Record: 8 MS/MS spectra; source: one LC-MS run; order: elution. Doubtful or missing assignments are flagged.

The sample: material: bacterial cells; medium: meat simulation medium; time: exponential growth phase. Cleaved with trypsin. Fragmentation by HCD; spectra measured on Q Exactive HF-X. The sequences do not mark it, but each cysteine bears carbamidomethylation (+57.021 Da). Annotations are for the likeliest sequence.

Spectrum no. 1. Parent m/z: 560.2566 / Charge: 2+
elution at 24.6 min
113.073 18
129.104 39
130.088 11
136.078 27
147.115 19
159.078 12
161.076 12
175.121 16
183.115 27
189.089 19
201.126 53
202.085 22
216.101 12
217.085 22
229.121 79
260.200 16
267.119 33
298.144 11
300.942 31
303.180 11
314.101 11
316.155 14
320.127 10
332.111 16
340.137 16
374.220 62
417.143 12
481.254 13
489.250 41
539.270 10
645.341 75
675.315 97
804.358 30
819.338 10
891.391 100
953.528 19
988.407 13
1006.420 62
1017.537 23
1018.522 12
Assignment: no confident match

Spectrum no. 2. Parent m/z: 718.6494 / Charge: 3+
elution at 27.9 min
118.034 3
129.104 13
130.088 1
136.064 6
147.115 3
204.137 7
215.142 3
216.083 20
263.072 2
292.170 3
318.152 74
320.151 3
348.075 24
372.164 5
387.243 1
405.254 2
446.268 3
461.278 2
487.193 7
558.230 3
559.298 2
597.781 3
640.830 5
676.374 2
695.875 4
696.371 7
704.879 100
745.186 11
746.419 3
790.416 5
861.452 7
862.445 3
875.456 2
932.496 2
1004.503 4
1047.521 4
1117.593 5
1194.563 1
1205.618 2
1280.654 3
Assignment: unidentified

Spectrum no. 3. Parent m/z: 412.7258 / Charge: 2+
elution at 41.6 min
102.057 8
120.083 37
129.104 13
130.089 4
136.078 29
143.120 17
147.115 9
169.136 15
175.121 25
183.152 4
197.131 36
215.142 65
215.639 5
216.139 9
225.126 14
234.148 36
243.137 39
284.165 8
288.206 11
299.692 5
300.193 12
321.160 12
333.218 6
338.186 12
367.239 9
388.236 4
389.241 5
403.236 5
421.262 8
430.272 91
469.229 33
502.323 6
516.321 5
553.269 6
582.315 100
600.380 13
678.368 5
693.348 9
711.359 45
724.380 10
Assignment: unassigned

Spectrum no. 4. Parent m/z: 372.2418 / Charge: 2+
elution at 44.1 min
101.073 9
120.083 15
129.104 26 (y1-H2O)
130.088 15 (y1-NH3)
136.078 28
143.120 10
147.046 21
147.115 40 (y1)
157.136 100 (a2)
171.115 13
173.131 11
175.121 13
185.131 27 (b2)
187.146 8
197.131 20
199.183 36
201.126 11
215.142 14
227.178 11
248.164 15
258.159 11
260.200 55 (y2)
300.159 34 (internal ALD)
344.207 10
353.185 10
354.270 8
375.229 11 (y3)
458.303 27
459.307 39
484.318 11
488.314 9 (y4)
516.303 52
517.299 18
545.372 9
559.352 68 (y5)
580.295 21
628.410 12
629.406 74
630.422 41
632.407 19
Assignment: AIALDLK
P(correct): 0.80
Lower-ranked matches: ALAIDLK - 0.05; ALLADIK - 0.05

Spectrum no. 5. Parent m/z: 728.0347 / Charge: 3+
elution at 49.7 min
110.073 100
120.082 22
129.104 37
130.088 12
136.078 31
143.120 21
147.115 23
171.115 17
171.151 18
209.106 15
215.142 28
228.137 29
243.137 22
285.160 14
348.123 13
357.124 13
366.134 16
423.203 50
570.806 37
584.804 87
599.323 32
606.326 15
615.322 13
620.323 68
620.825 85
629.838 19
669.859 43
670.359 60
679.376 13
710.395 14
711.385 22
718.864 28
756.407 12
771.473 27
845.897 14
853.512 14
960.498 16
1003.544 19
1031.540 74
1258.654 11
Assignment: unknown

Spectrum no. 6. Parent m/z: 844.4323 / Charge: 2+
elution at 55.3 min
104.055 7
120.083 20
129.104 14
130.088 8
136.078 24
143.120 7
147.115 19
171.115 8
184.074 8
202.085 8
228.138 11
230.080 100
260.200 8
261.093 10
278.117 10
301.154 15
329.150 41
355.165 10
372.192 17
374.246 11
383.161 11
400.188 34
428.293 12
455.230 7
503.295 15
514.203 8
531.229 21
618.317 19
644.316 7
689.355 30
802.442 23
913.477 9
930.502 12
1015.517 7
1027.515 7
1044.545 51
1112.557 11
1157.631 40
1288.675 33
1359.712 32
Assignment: none found

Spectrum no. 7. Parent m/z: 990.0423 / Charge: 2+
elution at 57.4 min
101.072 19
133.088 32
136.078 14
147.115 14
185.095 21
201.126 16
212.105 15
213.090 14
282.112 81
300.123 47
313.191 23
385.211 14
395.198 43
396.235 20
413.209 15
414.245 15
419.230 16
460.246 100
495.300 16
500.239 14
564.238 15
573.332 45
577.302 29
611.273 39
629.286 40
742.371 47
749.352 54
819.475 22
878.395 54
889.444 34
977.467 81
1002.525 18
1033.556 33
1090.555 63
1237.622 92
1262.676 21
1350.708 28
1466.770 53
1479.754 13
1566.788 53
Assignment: not identified

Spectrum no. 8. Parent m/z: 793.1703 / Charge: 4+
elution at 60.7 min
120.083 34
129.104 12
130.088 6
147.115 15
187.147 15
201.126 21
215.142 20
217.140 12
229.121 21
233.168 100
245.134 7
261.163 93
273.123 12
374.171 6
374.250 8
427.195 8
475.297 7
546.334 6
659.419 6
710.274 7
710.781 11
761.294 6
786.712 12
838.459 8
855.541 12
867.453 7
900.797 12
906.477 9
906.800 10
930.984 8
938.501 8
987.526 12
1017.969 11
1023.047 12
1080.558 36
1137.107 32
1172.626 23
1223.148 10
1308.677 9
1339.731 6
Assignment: no confident match